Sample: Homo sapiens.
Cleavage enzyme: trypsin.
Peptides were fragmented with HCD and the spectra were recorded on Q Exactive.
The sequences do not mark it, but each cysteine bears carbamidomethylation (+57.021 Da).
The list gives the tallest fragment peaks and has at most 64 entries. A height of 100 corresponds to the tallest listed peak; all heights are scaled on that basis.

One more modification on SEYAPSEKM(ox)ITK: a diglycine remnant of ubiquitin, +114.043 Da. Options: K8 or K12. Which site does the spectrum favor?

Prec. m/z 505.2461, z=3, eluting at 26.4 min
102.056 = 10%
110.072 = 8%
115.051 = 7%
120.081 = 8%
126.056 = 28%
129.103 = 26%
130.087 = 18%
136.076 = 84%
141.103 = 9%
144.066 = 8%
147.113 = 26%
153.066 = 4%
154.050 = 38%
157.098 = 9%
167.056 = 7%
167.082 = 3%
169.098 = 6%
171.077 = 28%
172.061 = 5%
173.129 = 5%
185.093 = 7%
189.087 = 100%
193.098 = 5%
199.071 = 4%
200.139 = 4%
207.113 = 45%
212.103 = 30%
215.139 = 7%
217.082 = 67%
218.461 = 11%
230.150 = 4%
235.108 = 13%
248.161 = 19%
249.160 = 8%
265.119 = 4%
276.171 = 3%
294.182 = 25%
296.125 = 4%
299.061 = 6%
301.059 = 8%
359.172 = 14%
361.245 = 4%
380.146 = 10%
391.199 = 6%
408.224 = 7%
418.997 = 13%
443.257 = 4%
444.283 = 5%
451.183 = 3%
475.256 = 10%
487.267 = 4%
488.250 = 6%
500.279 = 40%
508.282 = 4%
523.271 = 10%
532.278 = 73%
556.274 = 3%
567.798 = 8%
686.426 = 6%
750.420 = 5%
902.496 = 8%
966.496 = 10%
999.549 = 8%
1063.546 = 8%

The modification is assigned to K8: SEYAPSEK(gg)M(ox)ITK. The ion evidence from y1 at 147.113, y2 at 248.161 and y3 at 361.245 matches a modified K8 and not a modification on K12.

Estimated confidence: confident
What each peak is:
102.056 immonium E
129.103 y1-H2O
130.087 y1-NH3
136.076 immonium Y
141.103 internal-AP-CO
147.113 y1
157.098 internal-PS-CO
167.082 internal-PS-H2O
169.098 internal-AP
185.093 internal-PS
189.087 a2
199.071 b2-H2O
207.113 internal-YA-CO
215.139 internal-IT
217.082 b2
230.150 y2-H2O
235.108 internal-YA
248.161 y2
361.245 y3
380.146 b3
444.283 y4-CH4SO
451.183 b4
500.279 y8-CH4SO++
508.282 y4
523.271 y8-H2O++
532.278 y8++
556.274 internal-PSEK(gg)
567.798 y9++
686.426 y5-CH4SO
750.420 y5
902.496 y7-CH4SO
966.496 y7
999.549 y8-CH4SO
1063.546 y8